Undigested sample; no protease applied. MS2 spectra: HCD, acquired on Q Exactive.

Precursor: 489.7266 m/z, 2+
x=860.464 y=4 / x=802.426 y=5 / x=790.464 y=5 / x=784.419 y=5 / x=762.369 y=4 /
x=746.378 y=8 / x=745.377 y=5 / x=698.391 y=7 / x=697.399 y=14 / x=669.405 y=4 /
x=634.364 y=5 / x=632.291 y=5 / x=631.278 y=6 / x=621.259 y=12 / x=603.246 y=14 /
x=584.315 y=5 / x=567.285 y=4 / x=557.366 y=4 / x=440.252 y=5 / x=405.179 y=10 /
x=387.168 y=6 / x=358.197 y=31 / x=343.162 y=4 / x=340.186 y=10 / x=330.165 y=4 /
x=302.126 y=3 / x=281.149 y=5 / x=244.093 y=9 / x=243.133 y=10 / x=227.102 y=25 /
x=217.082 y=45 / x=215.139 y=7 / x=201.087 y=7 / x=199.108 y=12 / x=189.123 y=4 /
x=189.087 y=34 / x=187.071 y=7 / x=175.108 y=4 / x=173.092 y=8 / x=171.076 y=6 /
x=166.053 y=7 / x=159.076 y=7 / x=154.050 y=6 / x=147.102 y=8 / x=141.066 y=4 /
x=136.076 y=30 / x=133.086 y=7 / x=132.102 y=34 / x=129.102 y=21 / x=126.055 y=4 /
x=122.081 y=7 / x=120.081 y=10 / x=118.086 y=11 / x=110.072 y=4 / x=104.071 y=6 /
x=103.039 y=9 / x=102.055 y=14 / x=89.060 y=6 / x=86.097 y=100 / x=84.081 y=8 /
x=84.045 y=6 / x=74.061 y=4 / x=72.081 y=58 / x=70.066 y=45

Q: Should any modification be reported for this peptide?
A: Yes, it bears oxidation on M6.

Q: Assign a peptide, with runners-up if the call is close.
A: {"SELGSM[Oxidation]PEL": "99%"}

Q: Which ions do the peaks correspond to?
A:
132.102 y1+
358.197 y3+
762.369 y7+
217.082 b2+
330.165 b3+
621.259 b6+
243.133 y2-H2O+
340.186 y3-H2O+
631.278 y6-H2O+
603.246 b6-H2O+
189.087 a2+
199.108 int(PE-CO)
227.102 int(PE)
405.179 int(LGSM[Oxidation])
70.066 P immonium
84.045 E-H2O immonium
86.097 L/I immonium
102.055 E immonium